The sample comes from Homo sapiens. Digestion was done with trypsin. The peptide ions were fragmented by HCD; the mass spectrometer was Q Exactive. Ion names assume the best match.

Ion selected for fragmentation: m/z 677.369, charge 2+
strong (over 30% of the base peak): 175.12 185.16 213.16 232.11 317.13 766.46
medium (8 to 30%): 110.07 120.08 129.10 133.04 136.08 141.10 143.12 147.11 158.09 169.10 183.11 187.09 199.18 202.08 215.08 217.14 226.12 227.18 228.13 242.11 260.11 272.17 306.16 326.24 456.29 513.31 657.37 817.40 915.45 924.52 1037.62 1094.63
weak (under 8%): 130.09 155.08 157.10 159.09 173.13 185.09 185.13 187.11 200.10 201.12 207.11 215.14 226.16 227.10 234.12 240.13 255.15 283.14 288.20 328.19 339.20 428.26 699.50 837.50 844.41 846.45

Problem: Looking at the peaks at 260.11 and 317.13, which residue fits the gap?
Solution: The gap amounts to 57.02; the matching residue is glycine (G) at residue mass 57.02.

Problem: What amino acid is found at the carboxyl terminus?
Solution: Arginine (R)

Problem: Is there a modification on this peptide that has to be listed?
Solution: Yes, report carbamidomethylation on C1.

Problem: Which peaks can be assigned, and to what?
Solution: y(1) +R at 175.12 | y(2) +P at 272.17 | y(4) +GV at 428.26 | y(7) +PQL at 766.46 | y(8) +A at 837.50 | y(9) +S at 924.52 | y(10) +L at 1037.62 | y(11) +G at 1094.63 | b(2) +C[Carbamidomethyl]V at 260.11 | b(3) +G at 317.13 | y(1)-NH3 at 158.09 | y(2)-NH3 at 255.15 | a(1) at 133.04 | a(2) at 232.11 | PQL internal at 339.20

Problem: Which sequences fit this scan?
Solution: C[Carbamidomethyl]VGLSAPQLGVPR (prob. 99%)
Probably co-isolated: LVILANNC[Carbamidomethyl]PALR/2 at m/z 677.39, with b(2) at 213.16 | y(2) at 288.20 | b(3) at 326.24 | y(4) at 456.29 | y(7) at 844.41 | y(8) at 915.45